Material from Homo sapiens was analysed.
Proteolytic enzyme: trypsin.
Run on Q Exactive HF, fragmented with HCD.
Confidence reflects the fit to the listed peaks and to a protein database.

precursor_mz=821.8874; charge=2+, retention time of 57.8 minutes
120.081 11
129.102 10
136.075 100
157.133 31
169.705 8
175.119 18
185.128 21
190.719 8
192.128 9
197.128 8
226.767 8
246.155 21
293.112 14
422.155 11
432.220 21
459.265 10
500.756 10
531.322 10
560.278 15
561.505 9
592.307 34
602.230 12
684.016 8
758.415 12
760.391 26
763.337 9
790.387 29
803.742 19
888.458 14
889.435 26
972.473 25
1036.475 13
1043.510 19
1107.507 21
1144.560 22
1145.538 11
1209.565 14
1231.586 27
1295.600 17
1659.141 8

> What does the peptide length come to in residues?
Peptide length = 15 residues.

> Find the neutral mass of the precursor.
That works out to 1641.760 Da: (m/z − 1.00728) × 2.

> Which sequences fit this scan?
ALYSTAM(ox)ESIQGEAR, 99%

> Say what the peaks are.
| m/z | ion |
|---|---|
| 136.075 | immonium Y |
| 157.133 | a2 |
| 175.119 | y1 |
| 185.128 | b2 |
| 246.155 | y2 |
| 432.220 | y4 |
| 560.278 | y5 |
| 760.391 | y7 |
| 889.435 | y8 |
| 972.473 | y9-CH4SO |
| 1036.475 | y9 |
| 1043.510 | y10-CH4SO |
| 1107.507 | y10 |
| 1144.560 | y11-CH4SO |
| 1231.586 | y12-CH4SO |

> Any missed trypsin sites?
No, none.

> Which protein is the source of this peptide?
Phosphatidylinositol 4-phosphate 5-kinase type-1 alpha (PIP5K1A, Q99755), residues 358 to 372 (not unique: other genes encoding it, 1).

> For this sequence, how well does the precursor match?
We calculate m/z 821.8907, so the error is -4.0 ppm.

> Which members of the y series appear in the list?
y1, y2, y4, y5, y7, y8, y9 and y10.